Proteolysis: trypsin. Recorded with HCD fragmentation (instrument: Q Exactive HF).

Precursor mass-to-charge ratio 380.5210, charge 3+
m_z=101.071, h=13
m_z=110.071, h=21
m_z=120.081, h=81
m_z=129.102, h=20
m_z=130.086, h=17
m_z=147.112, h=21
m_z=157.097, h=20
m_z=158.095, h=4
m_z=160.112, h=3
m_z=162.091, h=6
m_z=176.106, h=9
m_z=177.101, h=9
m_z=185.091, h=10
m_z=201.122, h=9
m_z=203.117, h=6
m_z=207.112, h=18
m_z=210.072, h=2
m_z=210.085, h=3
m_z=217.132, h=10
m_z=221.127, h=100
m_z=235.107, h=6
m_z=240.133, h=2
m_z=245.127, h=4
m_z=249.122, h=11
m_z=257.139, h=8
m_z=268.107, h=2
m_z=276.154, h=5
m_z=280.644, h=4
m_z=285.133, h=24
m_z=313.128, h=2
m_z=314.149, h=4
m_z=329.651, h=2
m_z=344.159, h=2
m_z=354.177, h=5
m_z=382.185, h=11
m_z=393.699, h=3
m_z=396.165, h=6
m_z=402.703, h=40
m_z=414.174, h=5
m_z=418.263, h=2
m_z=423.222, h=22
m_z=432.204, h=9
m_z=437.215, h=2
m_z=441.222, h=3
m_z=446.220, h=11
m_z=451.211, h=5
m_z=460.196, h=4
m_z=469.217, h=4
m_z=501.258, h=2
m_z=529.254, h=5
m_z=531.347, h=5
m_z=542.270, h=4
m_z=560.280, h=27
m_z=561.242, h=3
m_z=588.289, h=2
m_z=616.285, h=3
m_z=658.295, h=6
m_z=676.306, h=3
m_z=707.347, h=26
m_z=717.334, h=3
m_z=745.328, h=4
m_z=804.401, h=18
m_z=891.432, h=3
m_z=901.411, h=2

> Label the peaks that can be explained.
147.112 is y(1) +K; 276.154 is y(2) +E; 423.222 is y(3) +F; 560.280 is y(4) +H; 280.644 is y(4) 2+; 707.347 is y(5) +F; 354.177 is y(5) 2+; 804.401 is y(6) +P; 402.703 is y(6) 2+; 891.432 is y(7) +S; 446.220 is y(7) 2+; 249.122 is b(2) +TF; 717.334 is b(6); 129.102 is y(1)-H2O; 130.086 is y(1)-NH3; 542.270 is y(4)-H2O; 393.699 is y(6)-H2O 2+; 437.215 is y(7)-H2O 2+; 221.127 is a(2); 157.097 is int SP-CO; 185.091 is int SP; 207.112 is int FS-CO; 217.132 is int PF-CO; 235.107 is int FS; 245.127 is int PF; 257.139 is int FH-CO; 285.133 is int FH; 382.185 is int PFH; 396.165 is int HFE-H2O; 414.174 is int HFE; 432.204 is int FHF; 469.217 is int SPFH; 529.254 is int PFHF; 561.242 is int FHFE; 658.295 is int PFHFE; 110.071 is imm. H; 120.081 is imm. F

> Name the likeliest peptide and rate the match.
1. TFSPFHFEK (confident)